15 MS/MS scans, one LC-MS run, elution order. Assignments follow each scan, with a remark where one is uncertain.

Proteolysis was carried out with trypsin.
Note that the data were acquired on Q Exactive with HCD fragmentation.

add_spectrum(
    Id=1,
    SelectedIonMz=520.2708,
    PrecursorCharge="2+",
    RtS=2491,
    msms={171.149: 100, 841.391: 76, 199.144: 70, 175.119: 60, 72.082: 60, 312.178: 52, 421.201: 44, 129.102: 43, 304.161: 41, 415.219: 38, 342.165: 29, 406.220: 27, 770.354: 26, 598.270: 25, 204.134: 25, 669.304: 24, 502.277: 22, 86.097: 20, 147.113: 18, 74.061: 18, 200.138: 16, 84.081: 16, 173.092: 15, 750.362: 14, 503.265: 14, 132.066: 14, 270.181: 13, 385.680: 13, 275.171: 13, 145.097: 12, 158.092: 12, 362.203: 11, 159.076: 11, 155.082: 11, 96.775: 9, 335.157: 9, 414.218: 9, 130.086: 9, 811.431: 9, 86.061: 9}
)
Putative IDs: {"VVATAGNDHR": 0.90}
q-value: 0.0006
Assignments: 72.082 [Imm-V] | 74.061 [Imm-T] | 145.097 [internal-AT-28] | 155.082 [internal-AT-18] | 158.092 [y_1-17] | 171.149 [a_2] | 173.092 [internal-AT] | 175.119 [y_1] | 199.144 [b_2] | 270.181 [b_3] | 312.178 [y_2] | 335.157 [y_6(2+)] | 385.680 [y_7(2+)] | 421.201 [y_8(2+)] | 598.270 [y_5] | 669.304 [y_6] | 770.354 [y_7] | 841.391 [y_8]

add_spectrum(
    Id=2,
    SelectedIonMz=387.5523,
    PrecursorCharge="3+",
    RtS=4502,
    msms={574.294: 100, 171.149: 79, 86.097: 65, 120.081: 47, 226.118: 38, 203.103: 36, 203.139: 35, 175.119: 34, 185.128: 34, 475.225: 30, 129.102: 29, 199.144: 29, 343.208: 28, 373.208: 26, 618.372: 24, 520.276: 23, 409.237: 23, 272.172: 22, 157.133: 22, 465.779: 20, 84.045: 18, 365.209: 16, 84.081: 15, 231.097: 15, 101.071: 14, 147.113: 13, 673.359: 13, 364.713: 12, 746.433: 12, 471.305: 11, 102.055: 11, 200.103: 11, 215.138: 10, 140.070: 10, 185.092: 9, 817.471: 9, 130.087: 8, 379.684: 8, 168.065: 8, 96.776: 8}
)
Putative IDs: {"TQ(deam)LEFVVPAR": 0.30, "TQLEFVVPAR selected as M+1": 0.10, "other": 0.60}
Deamidation and a 13C precursor both add about 1 Da.
Assignments (best match): 84.045 [Imm-E-18] | 86.097 [Imm-L/I] | 102.055 [Imm-E] | 120.081 [Imm-F] | 175.119 [y_1] | 203.103 [a_2] | 231.097 [b_2] | 343.208 [y_3] | 409.237 [y_7(2+)] | 465.779 [y_8(2+)] | 817.471 [y_7]

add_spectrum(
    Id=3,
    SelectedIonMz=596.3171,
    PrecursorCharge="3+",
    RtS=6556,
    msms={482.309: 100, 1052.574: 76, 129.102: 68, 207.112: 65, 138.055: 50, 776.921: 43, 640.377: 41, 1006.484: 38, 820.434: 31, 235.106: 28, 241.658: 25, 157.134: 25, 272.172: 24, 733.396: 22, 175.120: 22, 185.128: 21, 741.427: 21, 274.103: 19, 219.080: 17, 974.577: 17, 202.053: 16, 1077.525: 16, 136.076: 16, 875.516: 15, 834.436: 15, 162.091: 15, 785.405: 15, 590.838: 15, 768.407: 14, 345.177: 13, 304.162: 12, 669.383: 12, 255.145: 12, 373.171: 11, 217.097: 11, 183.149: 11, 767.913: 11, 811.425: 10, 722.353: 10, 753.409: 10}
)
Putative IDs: no peptide assigned

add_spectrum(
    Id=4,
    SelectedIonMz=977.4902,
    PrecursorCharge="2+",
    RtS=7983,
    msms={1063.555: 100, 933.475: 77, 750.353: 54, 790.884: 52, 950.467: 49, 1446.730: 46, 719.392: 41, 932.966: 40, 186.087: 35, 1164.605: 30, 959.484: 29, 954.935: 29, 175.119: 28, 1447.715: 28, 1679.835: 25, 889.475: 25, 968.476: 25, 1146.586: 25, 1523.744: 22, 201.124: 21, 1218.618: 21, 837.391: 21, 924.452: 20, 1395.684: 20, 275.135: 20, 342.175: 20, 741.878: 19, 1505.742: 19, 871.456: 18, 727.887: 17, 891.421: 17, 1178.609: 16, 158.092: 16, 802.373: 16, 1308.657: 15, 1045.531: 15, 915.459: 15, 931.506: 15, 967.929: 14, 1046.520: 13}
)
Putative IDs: {"SLAQEGHNLITSGSQGVNAA": 0.99}
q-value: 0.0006
Assignments: 158.092 [internal-QG-28] | 186.087 [internal-QG] | 201.124 [b_2] | 275.135 [y_3] | 342.175 [internal-GVNA] | 790.884 [b_16(2+)] | 837.391 [b_8] | 891.421 [y_10] | 924.452 [b_19-17(2+)] | 932.966 [b_19(2+)] | 933.475 [b_19(2+) 13C] | 950.467 [b_9] | 968.476 [prec-18(2+)] | 1045.531 [b_10-18] | 1046.520 [b_10-17] | 1063.555 [b_10] | 1146.586 [b_11-18] | 1164.605 [b_11] | 1308.657 [b_13] | 1395.684 [b_14] | 1505.742 [b_15-18] | 1523.744 [b_15] | 1679.835 [b_17]

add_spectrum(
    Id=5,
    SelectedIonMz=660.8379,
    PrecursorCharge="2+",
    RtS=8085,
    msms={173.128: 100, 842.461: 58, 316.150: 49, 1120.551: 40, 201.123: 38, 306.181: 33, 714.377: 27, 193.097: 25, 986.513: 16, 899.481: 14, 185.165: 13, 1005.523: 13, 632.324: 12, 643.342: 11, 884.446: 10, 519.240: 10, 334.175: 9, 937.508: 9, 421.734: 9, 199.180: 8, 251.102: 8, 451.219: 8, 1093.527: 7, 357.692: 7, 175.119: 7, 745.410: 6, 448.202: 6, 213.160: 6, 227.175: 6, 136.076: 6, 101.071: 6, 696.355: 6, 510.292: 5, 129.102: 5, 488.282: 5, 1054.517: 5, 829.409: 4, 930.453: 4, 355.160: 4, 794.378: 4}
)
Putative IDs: {"TVDYPILADADK": 0.99}
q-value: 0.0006
Assignments: 129.102 [y_1-18] | 136.076 [Imm-Y] | 173.128 [a_2] | 199.180 [internal-IL-28] | 201.123 [b_2] | 227.175 [internal-IL] | 316.150 [b_3] | 421.734 [y_8(2+)] | 448.202 [y_4] | 510.292 [internal-PILAD] | 519.240 [y_5] | 632.324 [y_6] | 745.410 [y_7] | 842.461 [y_8] | 1005.523 [y_9] | 1120.551 [y_10]

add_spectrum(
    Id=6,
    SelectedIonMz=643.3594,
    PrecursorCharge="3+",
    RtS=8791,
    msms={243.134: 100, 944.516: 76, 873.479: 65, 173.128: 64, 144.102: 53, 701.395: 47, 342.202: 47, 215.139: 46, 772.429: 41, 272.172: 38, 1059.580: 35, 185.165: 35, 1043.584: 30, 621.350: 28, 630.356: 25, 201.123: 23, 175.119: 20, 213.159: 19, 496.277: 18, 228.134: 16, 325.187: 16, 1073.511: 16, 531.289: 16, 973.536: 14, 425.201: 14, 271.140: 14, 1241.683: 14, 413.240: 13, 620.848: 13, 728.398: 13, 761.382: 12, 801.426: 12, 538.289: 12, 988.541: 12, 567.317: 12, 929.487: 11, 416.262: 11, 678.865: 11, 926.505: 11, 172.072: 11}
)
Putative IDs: {"SLGNVVDPAVLVEGGKNEK selected as M+3": 0.60, "TIIEETIDLVGLRAAADK": 0.10, "other": 0.30}
The evidence is split between these peptides.
Assignments (best match): 173.128 [a_2] | 201.123 [b_2] | 620.848 [y_12(2+)] | 621.350 [y_12(2+) 13C] | 761.382 [y_7] | 973.536 [y_9]

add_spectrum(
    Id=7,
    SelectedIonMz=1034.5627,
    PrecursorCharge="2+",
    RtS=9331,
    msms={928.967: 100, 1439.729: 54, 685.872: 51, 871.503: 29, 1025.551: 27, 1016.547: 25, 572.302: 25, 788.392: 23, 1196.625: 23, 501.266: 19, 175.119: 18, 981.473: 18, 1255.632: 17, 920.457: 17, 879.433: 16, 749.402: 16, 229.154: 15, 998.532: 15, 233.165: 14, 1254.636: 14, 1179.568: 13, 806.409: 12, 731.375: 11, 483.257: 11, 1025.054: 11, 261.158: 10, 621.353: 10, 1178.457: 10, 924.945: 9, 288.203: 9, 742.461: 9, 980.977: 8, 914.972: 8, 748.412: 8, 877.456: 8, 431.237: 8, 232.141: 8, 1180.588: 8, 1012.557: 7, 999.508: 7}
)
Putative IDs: {"IAAVLNDERVDELVVAQGR selected as M+1": 0.90}
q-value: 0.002
Assignments: 175.119 [y_1] | 232.141 [y_2] | 431.237 [y_4] | 483.257 [b_9-17(2+)] | 621.353 [y_11(2+)] | 685.872 [y_12(2+)] | 742.461 [y_7] | 871.503 [y_8] | 1025.054 [prec-18(2+)] | 1025.551 [prec-17(2+)] | 1196.625 [b_11]

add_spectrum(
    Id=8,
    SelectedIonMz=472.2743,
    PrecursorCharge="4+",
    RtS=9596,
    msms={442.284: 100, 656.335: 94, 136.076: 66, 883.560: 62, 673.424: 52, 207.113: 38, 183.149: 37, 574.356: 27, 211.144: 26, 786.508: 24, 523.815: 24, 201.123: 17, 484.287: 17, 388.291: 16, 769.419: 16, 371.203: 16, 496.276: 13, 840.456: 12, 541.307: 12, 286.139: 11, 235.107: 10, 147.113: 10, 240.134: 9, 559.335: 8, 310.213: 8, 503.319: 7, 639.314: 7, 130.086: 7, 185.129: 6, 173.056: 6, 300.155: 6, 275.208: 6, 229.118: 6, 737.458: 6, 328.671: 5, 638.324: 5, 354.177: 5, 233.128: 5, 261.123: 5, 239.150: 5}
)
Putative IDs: {"K(me)NGGIGDIAYPLVADLKK": 0.85, "other": 0.15}
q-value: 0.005
Assignments: 130.086 [y_1-17] | 136.076 [Imm-Y] | 147.113 [y_1] | 173.056 [internal-GD] | 183.149 [internal-PL-28] | 185.129 [internal-IA] | 201.123 [internal-DI-28] | 207.113 [internal-AY-28] | 211.144 [internal-PL] | 229.118 [internal-DI] | 233.128 [internal-YP-28] | 235.107 [internal-AY] | 239.150 [b_2-18] | 240.134 [b_2-17] | 261.123 [internal-YP] | 275.208 [y_2] | 286.139 [internal-IGD] | 300.155 [internal-DIA] | 310.213 [internal-PLV] | 328.671 [b_7(2+)] | 354.177 [b_4-17] | 371.203 [b_4] | 388.291 [y_3] | 442.284 [y_8(2+)] | 484.287 [b_5] | 496.276 [internal-PLVAD] | 503.319 [y_4] | 523.815 [y_9(2+)] | 541.307 [b_6] | 559.335 [y_10(2+)] | 574.356 [y_5] | 638.324 [b_7-18] | 639.314 [b_7-17] | 656.335 [b_7] | 673.424 [y_6] | 769.419 [b_8] | 786.508 [y_7] | 840.456 [b_9] | 883.560 [y_8]

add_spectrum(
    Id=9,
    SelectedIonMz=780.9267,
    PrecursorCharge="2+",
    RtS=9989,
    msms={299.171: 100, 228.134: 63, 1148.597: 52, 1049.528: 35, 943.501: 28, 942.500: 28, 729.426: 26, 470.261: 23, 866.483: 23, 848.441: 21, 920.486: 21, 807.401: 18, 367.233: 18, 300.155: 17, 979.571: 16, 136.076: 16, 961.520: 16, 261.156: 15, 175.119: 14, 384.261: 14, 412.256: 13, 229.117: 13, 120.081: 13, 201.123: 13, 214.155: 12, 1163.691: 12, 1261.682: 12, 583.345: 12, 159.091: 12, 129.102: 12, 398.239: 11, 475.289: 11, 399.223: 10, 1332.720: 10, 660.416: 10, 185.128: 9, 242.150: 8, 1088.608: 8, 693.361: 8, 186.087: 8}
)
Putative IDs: {"LNAIVELNSMTINK selected as M+1": 0.99}
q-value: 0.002
Assignments: 129.102 [y_1-18] | 185.128 [internal-AI] | 186.087 [internal-NA] | 201.123 [internal-VE-28] | 228.134 [b_2] | 229.117 [internal-VE] | 261.156 [y_2] | 299.171 [b_3] | 384.261 [a_4] | 398.239 [internal-NAIV] | 412.256 [b_4] | 475.289 [y_4] | 693.361 [y_6] | 807.401 [y_7] | 920.486 [y_8] | 1049.528 [y_9] | 1148.597 [y_10] | 1261.682 [y_11] | 1332.720 [y_12]

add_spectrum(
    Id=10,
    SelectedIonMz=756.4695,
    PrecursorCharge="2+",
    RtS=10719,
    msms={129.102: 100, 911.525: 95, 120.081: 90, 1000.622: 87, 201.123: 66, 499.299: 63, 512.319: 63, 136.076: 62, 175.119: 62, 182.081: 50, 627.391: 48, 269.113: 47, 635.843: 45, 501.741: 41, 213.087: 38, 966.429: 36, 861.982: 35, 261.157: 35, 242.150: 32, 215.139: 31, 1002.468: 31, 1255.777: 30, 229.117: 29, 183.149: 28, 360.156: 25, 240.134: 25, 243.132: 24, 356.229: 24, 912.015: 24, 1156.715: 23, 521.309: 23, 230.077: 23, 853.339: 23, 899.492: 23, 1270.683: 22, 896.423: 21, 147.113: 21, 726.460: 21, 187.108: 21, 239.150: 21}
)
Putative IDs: {"KQVGVPALVVFLNK": 0.90}
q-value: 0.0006
Assignments: 120.081 [Imm-F] | 129.102 [y_1-18] | 147.113 [y_1] | 239.150 [b_2-18] | 240.134 [b_2-17] | 261.157 [y_2] | 356.229 [b_3] | 512.319 [b_5] | 521.309 [y_4] | 627.391 [internal-PALVVF] | 1000.622 [y_9] | 1156.715 [y_11] | 1255.777 [y_12]

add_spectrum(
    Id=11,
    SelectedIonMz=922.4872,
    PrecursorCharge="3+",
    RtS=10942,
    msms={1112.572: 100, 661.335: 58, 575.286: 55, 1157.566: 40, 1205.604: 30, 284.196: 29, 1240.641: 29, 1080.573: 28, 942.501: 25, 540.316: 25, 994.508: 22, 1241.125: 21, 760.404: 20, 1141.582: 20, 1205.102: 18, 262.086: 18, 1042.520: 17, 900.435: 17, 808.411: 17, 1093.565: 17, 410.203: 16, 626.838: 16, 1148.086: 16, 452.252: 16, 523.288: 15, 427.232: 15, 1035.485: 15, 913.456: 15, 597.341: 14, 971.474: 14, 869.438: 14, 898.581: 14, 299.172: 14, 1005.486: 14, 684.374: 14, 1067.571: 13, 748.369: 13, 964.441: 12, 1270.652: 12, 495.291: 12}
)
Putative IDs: {"VAIANAPGTGVADDKLIYAYLPEM(ox)VR selected as M+2": 0.90}
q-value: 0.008
Assignments: 284.196 [b_3] | 299.172 [internal-IAN] | 452.252 [b_5-17] | 523.288 [b_6-17] | 540.316 [b_6] | 760.404 [y_6] | 994.508 [y_8] | 1080.573 [y_20-64(2+)] | 1093.565 [y_9-64] | 1112.572 [y_20(2+)] | 1148.086 [y_21(2+)] | 1157.566 [y_9] | 1205.102 [y_22(2+)] | 1205.604 [y_22(2+) 13C] | 1240.641 [y_23(2+)] | 1241.125 [y_23(2+) 13C] | 1270.652 [y_10]

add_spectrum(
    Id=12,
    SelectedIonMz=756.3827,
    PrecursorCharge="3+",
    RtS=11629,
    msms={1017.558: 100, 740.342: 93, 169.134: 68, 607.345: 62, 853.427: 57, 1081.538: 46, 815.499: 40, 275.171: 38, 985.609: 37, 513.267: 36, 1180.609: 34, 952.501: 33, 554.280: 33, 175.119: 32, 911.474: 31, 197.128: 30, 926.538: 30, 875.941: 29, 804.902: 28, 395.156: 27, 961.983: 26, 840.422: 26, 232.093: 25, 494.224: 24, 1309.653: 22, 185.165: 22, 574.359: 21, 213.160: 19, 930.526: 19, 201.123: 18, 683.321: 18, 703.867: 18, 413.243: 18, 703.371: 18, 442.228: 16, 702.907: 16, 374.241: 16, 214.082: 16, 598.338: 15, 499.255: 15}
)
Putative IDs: {"SGSLTAAAGELEVEVLGEGGHGAR": 0.99}
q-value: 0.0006
Assignments: 175.119 [y_1] | 185.165 [internal-VL-28] | 201.123 [internal-SL] | 213.160 [internal-VL] | 214.082 [b_3-18] | 232.093 [b_3] | 499.255 [b_6-18] | 554.280 [y_6] | 683.321 [y_7] | 740.342 [y_8] | 804.902 [y_16(2+)] | 840.422 [y_17(2+)] | 853.427 [y_9] | 875.941 [y_18(2+)] | 952.501 [y_10] | 961.983 [y_20(2+)] | 1081.538 [y_11] | 1180.609 [y_12] | 1309.653 [y_13]

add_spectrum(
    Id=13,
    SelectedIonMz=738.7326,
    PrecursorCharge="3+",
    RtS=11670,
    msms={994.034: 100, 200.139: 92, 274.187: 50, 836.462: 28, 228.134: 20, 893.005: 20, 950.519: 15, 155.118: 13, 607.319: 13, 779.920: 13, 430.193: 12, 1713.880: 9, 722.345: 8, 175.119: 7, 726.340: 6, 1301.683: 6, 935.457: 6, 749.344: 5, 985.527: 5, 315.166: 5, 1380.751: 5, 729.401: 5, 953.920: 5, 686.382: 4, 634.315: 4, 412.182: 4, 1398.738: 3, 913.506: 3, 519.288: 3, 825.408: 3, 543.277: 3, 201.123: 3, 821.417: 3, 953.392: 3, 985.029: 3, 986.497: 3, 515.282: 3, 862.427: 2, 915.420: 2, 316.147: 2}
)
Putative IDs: {"(cam)-GISDIITRPGLVNVDFADVR": 0.70, "other": 0.30}
Assignments: 175.119 [y_1] | 200.139 [a_2] | 201.123 [internal-IS] | 228.134 [b_2] | 274.187 [y_2] | 315.166 [b_3] | 316.147 [internal-ISD] | 412.182 [b_4-18] | 430.193 [b_4] | 515.282 [a_5] | 543.277 [b_5] | 607.319 [y_5] | 722.345 [y_6] | 729.401 [y_13(2+)] | 779.920 [y_14(2+)] | 821.417 [y_7] | 836.462 [y_15(2+)] | 893.005 [y_16(2+)] | 913.506 [b_8] | 935.457 [y_8] | 950.519 [y_17(2+)] | 985.029 [y_18-18(2+)] | 985.527 [y_18-17(2+)] | 994.034 [y_18(2+)] | 1301.683 [y_12]

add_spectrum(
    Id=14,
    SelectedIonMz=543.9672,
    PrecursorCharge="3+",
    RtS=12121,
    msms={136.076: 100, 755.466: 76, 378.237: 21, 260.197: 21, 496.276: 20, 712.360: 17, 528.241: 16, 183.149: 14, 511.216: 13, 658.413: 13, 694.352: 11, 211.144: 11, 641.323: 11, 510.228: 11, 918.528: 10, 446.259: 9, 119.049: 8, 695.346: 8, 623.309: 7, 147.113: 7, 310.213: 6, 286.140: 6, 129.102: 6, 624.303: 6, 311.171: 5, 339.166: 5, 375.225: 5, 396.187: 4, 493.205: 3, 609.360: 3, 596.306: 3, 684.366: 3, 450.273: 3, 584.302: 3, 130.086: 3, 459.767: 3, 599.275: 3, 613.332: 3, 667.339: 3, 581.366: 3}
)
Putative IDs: unassigned

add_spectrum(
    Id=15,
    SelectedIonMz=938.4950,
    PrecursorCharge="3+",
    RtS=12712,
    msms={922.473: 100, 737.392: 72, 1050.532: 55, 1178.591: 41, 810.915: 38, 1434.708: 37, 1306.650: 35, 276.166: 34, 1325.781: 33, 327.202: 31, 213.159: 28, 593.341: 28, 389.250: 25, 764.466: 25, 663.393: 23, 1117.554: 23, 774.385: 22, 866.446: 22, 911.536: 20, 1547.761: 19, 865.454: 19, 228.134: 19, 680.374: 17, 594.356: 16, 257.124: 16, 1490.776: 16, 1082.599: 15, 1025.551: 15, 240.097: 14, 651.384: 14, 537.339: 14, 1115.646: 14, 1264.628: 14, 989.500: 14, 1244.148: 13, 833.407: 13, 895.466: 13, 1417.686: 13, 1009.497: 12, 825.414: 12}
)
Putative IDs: {"VNPLGGLFGRGPTIQQQQGQGSGFITR": 0.98}
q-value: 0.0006
Assignments: 228.134 [internal-LGG] | 257.124 [internal-QQ] | 276.166 [y_2] | 389.250 [y_3] | 593.341 [y_5] | 651.384 [b_7] | 680.374 [y_6] | 737.392 [y_7] | 865.454 [y_8] | 922.473 [y_9] | 1050.532 [y_10] | 1178.591 [y_11] | 1306.650 [y_12] | 1417.686 [y_13-17] | 1434.708 [y_13]